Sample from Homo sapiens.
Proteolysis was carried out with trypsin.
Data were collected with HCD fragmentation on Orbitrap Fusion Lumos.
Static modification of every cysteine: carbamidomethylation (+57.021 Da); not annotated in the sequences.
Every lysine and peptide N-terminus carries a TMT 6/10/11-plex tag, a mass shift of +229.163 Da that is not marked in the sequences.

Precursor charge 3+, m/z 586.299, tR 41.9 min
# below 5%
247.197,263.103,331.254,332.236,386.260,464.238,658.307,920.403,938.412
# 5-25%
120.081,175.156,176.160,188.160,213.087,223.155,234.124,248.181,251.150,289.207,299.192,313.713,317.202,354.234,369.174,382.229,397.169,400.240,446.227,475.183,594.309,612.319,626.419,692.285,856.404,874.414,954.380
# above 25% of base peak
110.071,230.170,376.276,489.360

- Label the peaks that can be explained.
  376.276 (y1) | 489.360 (y2) | 626.419 (y3) | 313.713 (y3++) | 397.169 (b1) | 446.227 (b2-H3PO4) | 658.307 (b4-H3PO4) | 692.285 (b4-CH4SO) | 920.403 (b6-H3PO4) | 954.380 (b6-CH4SO) | 369.174 (a1) | 213.087 (internal-PD) | 223.155 (internal-LH-CO) | 251.150 (internal-LH) | 263.103 (internal-DF) | 475.183 (internal-PDFD) | 110.071 (immonium H) | 120.081 (immonium F) | 230.170 (whole tag)

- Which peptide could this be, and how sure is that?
  - S[Phospho]M[Oxidation]PDFDLHLK, secure

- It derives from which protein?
  Neuroblast differentiation-associated protein AHNAK (AHNAK, Q09666), residues 2580 to 2589.

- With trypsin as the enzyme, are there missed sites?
  None present.

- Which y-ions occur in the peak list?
  y1, y2 and y3.

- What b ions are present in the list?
  b1.